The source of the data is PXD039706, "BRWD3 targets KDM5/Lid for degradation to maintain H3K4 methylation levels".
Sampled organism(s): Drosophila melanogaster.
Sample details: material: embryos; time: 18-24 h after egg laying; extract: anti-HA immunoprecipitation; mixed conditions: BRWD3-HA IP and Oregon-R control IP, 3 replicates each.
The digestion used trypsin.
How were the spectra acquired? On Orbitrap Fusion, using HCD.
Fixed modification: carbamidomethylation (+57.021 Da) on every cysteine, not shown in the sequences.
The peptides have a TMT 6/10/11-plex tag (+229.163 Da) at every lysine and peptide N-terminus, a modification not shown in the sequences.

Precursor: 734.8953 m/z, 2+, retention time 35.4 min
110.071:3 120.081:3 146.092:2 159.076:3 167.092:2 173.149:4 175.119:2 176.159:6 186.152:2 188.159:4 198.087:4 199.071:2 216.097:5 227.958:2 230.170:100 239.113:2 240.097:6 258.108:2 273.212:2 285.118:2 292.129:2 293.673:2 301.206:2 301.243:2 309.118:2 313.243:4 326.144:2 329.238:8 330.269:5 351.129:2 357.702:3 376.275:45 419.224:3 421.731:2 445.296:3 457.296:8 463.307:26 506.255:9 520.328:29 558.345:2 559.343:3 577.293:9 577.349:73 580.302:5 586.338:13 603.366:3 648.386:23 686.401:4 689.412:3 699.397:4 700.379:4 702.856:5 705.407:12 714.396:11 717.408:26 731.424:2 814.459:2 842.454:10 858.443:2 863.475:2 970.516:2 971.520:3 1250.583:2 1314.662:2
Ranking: {"ACGASTATGSK": 0.90}
Calculated mass: 1467.7757 Da | Mass error: +0.2 ppm | Matched intensity: 41% | Cleavages seen: 4 of 10 | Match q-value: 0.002 | Organism: Drosophila melanogaster | Residues the ladder does not order: C2-T8
Fragment assignments:
110.071 3 none
120.081 3 none
146.092 2 none
159.076 3 none
167.092 2 none
173.149 4 none
175.119 2 none
176.159 6 none
186.152 2 none
188.159 4 none
198.087 4 GAS-H2O internal
199.071 2 none
216.097 5 GAS internal
227.958 2 none
230.170 100 tag ion
239.113 2 none
240.097 6 none
258.108 2 none
273.212 2 a1
285.118 2 none
292.129 2 none
293.673 2 none
301.206 2 b1
301.243 2 none
309.118 2 none
313.243 4 none
326.144 2 none
329.238 8 none
330.269 5 none
351.129 2 none
357.702 3 none
376.275 45 y1
419.224 3 none
421.731 2 none
445.296 3 y2-H2O
457.296 8 none
463.307 26 y2
506.255 9 none
520.328 29 y3
558.345 2 none
559.343 3 none
577.293 9 none
577.349 73 none
580.302 5 none
586.338 13 none
603.366 3 y4-H2O
648.386 23 none
686.401 4 none
689.412 3 none
699.397 4 none
700.379 4 none
702.856 5 none
705.407 12 none
714.396 11 none
717.408 26 none
731.424 2 none
814.459 2 none
842.454 10 none
858.443 2 none
863.475 2 y7-NH3
970.516 2 none
971.520 3 none
1250.583 2 none
1314.662 2 none